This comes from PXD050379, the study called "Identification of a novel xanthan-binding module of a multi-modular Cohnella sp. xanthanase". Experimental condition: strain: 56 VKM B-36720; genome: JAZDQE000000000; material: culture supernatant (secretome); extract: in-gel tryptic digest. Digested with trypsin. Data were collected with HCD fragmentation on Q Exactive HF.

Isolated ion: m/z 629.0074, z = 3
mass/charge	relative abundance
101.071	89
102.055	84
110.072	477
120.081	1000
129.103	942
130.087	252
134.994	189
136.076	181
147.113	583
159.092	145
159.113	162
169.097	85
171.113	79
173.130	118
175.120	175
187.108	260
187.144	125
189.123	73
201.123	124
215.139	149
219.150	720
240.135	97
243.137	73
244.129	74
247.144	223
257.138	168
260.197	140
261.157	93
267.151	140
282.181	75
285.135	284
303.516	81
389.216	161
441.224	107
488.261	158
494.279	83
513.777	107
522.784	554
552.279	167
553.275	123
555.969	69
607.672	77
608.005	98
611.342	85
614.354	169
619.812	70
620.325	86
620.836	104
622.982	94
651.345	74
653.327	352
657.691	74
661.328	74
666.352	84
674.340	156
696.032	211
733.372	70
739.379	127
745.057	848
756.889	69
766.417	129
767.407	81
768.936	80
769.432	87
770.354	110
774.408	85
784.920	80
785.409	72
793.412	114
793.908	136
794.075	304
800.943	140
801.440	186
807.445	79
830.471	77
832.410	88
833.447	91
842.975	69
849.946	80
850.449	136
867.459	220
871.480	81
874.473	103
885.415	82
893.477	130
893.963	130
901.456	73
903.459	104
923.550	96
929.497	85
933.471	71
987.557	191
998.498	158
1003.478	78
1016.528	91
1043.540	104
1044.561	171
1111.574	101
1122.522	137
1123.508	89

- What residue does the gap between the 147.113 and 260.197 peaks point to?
  Observed 113.084, residue mass 113.084, matched to leucine or isoleucine (L/I).

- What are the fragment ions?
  {"147.113": "y1", "260.197": "y2", "187.144": "y3(2+)", "987.557": "y8", "494.279": "y8(2+)", "800.943": "y14(2+)", "874.473": "y15(2+)", "285.135": "b2", "441.224": "b4", "770.354": "b7", "129.103": "y1-H2O", "130.087": "y1-NH3", "768.936": "y14-CH4SO(2+)", "257.138": "a2", "607.672": "precursor-CH4SO(3+)", "244.129": "internal GVS", "101.071": "imm. Q", "102.055": "imm. E", "110.072": "imm. H", "120.081": "imm. F", "608.005": "precursor-CH4SO(3+) 13C", "769.432": "y14-CH4SO(2+) 13C", "801.440": "y14(2+) 13C"}

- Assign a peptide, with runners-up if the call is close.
  HFGVSNQKPM[+15.9949]QIELLK
Certainty: near certain
Could also be: -

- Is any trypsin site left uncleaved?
  No site was missed.